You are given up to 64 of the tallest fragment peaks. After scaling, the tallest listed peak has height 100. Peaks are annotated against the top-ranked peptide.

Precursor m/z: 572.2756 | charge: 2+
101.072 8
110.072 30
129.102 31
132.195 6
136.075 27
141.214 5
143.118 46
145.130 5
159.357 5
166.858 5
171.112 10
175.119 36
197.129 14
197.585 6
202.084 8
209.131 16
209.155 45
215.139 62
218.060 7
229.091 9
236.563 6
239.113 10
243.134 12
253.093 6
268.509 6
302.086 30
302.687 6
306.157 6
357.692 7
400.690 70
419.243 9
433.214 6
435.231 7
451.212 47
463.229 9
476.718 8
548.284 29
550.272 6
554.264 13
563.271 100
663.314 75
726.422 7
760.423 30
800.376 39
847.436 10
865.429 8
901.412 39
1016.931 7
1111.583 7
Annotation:
mz,ion
175.12,y1 +R
306.16,y2 +M
419.24,y3 +I
548.28,y4 +E
663.31,y5 +D
800.38,y6 +H
400.69,y6^2+
901.41,y7 +T
451.21,y7^2+
243.13,b2 +EL
463.23,b4-H2O
215.14,a2
563.27,parent-H2O^2+
239.11,TH internal
253.09,HD internal
110.07,H immonium
Candidates:
1. ELTHDEIMR (0.99)
PTMs: none | Calculated monoisotopic mass: 1142.5390 Da | Precursor error: -2.1 ppm | Explained intensity: 58% | Protein: Pseudouridine synthase (BSQ49_06405, A0A3S6QP99) | Precursor neutral mass: 1142.537 Da | Stretches of unproven order: E1-L2

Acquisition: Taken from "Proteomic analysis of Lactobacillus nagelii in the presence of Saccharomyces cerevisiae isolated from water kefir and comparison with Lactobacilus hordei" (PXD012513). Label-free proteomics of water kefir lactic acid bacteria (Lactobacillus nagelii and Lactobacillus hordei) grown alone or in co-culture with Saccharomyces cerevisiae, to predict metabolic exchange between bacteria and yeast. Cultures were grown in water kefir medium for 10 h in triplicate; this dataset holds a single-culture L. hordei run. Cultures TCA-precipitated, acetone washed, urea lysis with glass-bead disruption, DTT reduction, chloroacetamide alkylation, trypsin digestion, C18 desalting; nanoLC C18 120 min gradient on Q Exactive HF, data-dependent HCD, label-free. The sample: organism: Liquorilactobacillus hordei; strain: TMW 1.1822; material: whole culture cells; treatment: none (single culture); time: 10 hour; medium: water kefir medium. Proteins were subjected to digestion with trypsin. MS/MS on Q Exactive HF, fragmentation by HCD.